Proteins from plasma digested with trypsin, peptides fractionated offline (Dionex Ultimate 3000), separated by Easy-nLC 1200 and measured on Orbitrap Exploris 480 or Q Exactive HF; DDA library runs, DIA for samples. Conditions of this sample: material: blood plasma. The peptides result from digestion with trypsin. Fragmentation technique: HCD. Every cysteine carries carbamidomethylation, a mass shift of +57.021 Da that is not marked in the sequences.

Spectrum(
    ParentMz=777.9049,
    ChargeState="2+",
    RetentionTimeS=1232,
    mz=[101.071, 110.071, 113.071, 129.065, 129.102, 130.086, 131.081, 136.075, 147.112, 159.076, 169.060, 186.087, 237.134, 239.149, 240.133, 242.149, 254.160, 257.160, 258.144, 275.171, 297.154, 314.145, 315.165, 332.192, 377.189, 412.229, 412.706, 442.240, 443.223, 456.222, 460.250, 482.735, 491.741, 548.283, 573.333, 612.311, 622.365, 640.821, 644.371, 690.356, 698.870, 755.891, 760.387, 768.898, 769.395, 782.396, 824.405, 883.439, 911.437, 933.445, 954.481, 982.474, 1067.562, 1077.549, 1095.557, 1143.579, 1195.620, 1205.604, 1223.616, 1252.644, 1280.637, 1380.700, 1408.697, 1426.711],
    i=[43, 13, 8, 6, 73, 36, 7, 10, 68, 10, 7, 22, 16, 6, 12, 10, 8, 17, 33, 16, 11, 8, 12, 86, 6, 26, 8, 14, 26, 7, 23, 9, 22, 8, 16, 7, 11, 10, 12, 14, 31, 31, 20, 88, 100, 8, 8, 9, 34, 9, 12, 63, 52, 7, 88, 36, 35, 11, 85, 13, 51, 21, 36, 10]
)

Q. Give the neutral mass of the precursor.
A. From (m/z − 1.00728) × 2 we get 1553.795 Da.

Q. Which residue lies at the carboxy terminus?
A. It is lysine (K).

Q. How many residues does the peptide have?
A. The peptide is 14 residues long.

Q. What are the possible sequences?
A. GTPRPLCEALQGQK (confidence 99%)

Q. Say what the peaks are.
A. Q immonium at 101.071; y1-H2O at 129.102; y1-NH3 at 130.086; a2 at 131.081; y1 at 147.112; b2 at 159.076; int(QG) at 186.087; int(LQ) at 242.149; int(PR) at 254.160; y2-H2O at 257.160; y2-NH3 at 258.144; y2 at 275.171; int(QGQ) at 314.145; y3-NH3 at 315.165; y3 at 332.192; b4 at 412.229; y4-H2O at 442.240; y4-NH3 at 443.223; b8^2 at 456.222; y4 at 460.250; b9-H2O^2 at 482.735; b9^2 at 491.741; b10^2 at 548.283; y5 at 573.333; b11^2 at 612.311; b6 at 622.365; b12^2 at 640.821; y6 at 644.371; y12-NH3^2 at 690.356; y12^2 at 698.870; prec-H2O^2 at 768.898; prec-NH3^2 at 769.395; b7 at 782.396; a8 at 883.439; b8 at 911.437; y8 at 933.445; a9 at 954.481; b9 at 982.474; a10 at 1067.562; b10-H2O at 1077.549; b10 at 1095.557; y10 at 1143.579; a11 at 1195.620; b11-H2O at 1205.604; b11 at 1223.616; a12 at 1252.644; b12 at 1280.637; a13 at 1380.700; b13 at 1408.697